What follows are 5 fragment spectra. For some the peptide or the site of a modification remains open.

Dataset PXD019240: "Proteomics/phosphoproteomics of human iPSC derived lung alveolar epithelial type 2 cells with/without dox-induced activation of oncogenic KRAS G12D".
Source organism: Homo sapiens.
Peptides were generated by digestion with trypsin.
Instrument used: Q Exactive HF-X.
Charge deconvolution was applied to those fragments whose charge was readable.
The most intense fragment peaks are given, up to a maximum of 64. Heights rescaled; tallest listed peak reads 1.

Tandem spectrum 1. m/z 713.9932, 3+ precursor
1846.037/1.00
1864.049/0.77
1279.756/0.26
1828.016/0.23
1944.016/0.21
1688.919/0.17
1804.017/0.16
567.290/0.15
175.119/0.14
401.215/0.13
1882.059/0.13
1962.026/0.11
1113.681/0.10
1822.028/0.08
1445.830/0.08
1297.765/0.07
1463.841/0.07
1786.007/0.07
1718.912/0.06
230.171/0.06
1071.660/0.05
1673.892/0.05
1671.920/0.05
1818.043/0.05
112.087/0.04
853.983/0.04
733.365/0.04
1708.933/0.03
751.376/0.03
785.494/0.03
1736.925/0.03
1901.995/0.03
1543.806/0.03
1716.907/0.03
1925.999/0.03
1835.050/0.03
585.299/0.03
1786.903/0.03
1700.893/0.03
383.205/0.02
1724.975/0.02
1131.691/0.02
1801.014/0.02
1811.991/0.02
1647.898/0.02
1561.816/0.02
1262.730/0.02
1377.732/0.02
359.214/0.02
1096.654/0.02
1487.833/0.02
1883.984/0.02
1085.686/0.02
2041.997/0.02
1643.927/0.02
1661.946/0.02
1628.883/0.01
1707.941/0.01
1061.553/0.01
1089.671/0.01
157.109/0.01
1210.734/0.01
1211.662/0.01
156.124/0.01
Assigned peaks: 175.119 is y1 +R, 401.215 is y3 +PE, 359.214 is b1 +[+229.1629]-E, 1211.662 is b6, 157.109 is y1-18, 383.205 is y3-18, 567.290 is y5-98, 785.494 is b3-98, 1113.681 is b6-98, 1210.734 is b7-98, 1377.732 is b8-98, 112.087 is Imm-R-17, 230.171 is cleaved tag
Peptide candidates:
1. [+229.1629]-EK[+229.1629]S[+79.9663]ATRPS[+79.9663]PS[+79.9663]PER - 0.50
2. [+229.1629]-EK[+229.1629]SAT[+79.9663]RPS[+79.9663]PS[+79.9663]PER - 0.30
3. none of these - 0.20
Localization is not certain.
Precursor neutral mass: 2138.958 Da

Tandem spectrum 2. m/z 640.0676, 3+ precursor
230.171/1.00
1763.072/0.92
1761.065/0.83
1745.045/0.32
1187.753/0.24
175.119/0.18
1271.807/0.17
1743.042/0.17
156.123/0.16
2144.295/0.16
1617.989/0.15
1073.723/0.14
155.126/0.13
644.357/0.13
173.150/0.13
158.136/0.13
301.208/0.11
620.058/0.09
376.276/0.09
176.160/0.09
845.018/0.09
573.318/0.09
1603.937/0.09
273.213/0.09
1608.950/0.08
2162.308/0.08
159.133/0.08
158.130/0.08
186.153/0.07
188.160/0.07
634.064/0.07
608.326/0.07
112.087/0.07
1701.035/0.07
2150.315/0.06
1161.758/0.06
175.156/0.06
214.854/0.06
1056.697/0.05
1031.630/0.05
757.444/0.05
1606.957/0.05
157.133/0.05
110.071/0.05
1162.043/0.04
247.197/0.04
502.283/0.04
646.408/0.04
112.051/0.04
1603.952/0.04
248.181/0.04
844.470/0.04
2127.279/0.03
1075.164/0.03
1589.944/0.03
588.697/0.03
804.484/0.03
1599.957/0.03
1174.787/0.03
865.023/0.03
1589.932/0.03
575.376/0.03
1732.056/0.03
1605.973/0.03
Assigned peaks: 175.119 is y1 +R, 1073.723 is y5, 301.208 is b1 +[+229.1629]-A, 502.283 is b4 +GGS, 573.318 is b5 +A, 644.357 is b6 +A, 757.444 is b7 +L, 844.470 is b8 +S, 1056.697 is y5-17, 1599.957 is y12-17, 273.213 is a1, 634.064 is p-17(3+), 112.087 is Imm-R-17, 230.171 is cleaved tag
Peptide candidates:
1. [+229.1629]-AGGSAALSPSK[+229.1629]K[+229.1629]R at M+1 - 0.95
Cleavages seen: 7 of 12
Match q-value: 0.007
Source protein: Histone H1.10 (H1-10, Q92522)
Precursor neutral mass: 1917.181 Da (M+1 peak)

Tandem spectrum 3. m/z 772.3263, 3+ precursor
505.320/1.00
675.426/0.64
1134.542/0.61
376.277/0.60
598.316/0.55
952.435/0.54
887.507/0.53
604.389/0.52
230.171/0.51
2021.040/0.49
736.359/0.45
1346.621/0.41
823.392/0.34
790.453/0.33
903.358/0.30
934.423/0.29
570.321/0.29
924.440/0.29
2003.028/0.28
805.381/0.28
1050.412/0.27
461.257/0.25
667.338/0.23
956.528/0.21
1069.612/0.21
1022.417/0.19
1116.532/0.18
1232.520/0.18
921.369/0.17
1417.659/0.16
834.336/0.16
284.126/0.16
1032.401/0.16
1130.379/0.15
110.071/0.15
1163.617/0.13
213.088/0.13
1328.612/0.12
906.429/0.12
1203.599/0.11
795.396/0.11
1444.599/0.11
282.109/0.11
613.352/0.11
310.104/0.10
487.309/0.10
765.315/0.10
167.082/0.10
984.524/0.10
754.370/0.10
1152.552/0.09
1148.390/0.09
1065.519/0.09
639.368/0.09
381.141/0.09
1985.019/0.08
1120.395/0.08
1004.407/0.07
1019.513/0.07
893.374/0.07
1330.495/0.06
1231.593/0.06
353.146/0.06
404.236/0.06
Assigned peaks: 376.277 is y1 +K[+229.1629], 505.320 is y2 +E, 604.389 is y3 +V, 675.426 is y4 +A, 790.453 is y5 +D, 887.507 is y6 +P, 404.236 is b2 +[+229.1629]-SS, 461.257 is b3 +G, 598.316 is b4 +H, 765.315 is b5 +S[+79.9663], 1148.390 is b8 +S[+79.9663]SE, 487.309 is y2-18, 956.528 is y7-98, 1069.612 is y8-98, 667.338 is b5-98, 834.336 is b6-98, 921.369 is b7-98, 1050.412 is b8-98, 1130.379 is b8-18, 1330.495 is b10-98, 570.321 is a4, 1120.395 is a8, 213.088 is internal-PD, 284.126 is internal-PDA, 110.071 is Imm-H, 230.171 is cleaved tag
Peptide candidates:
1. [+229.1629]-SSGHS[+79.9663]S[+79.9663]SELS[+79.9663]PDAVEK[+229.1629] - 0.55
2. [+229.1629]-SSGHS[+79.9663]SS[+79.9663]ELS[+79.9663]PDAVEK[+229.1629] - 0.35
Localization is not certain.
Source protein: Serine/arginine repetitive matrix protein 2 (SRRM2, Q9UQ35)
Precursor neutral mass: 2313.957 Da

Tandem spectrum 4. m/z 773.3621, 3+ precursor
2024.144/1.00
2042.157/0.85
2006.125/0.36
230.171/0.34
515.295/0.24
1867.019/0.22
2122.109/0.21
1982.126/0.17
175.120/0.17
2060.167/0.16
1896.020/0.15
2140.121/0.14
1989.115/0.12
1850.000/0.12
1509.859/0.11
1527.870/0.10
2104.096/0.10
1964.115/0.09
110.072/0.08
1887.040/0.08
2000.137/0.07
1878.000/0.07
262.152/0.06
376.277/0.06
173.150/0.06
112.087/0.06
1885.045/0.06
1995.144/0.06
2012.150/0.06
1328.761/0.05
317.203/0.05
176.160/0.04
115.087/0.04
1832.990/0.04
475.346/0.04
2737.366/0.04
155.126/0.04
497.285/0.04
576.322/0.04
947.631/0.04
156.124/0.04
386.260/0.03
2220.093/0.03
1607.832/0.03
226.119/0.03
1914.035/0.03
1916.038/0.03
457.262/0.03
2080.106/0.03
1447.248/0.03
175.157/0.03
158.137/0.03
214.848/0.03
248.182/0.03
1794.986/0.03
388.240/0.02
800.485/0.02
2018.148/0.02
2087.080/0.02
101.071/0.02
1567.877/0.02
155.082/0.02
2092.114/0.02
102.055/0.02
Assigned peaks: 175.120 is y1 +R, 262.152 is y2 +S, 515.295 is y5 +PGV, 317.203 is b1 +[+229.1629]-S, 388.240 is b2 +A, 497.285 is y5-18, 457.262 is b3-98, 112.087 is Imm-R-17, 230.171 is cleaved tag
Peptide candidates:
1. [+229.1629]-SAS[+79.9663]SNS[+79.9663]RK[+229.1629]SLS[+79.9663]PGVSR - 0.20
2. [+229.1629]-SAS[+79.9663]SNSRK[+229.1629]S[+79.9663]LS[+79.9663]PGVSR - 0.20
3. [+229.1629]-SAS[+79.9663]S[+79.9663]NSRK[+229.1629]SLS[+79.9663]PGVSR - 0.20
4. [+229.1629]-SASS[+79.9663]NSRK[+229.1629]S[+79.9663]LS[+79.9663]PGVSR - 0.05
5. none of these - 0.35
Localization is not certain.
Precursor neutral mass: 2317.064 Da

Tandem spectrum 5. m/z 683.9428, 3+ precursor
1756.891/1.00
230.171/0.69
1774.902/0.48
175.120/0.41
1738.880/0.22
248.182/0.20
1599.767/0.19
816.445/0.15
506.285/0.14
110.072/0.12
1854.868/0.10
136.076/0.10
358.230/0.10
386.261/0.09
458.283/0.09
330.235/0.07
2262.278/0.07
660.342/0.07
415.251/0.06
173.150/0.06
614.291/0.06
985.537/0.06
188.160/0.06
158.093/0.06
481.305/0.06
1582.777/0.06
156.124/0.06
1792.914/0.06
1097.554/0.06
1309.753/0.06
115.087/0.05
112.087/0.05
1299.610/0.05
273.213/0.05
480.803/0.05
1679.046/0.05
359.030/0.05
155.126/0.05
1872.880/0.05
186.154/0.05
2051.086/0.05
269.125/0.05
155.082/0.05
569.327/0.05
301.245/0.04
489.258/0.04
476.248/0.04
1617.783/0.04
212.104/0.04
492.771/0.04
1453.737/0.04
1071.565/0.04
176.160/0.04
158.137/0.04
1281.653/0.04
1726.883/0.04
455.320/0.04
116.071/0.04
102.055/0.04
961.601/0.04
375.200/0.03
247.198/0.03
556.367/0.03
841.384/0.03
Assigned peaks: 175.120 is y1 +R, 375.200 is y3 +AE, 476.248 is y4 +T, 458.283 is b2 +[+229.1629]-LD, 660.342 is b4 +SD, 816.445 is b5 +R, 158.093 is y1-17, 492.771 is b7-98(2+), 1071.565 is b8-98, 102.055 is Imm-E, 112.087 is Imm-R-17, 230.171 is cleaved tag
Peptide candidates:
1. [+229.1629]-LDSDRVS[+79.9663]SAS[+79.9663]S[+79.9663]TAER - 0.65
2. [+229.1629]-LDSDRVS[+79.9663]S[+79.9663]ASS[+79.9663]TAER - 0.10
3. [+229.1629]-LDSDRVS[+79.9663]S[+79.9663]AS[+79.9663]STAER - 0.05
4. none of these - 0.20
Localization is not certain.
Precursor neutral mass: 2048.807 Da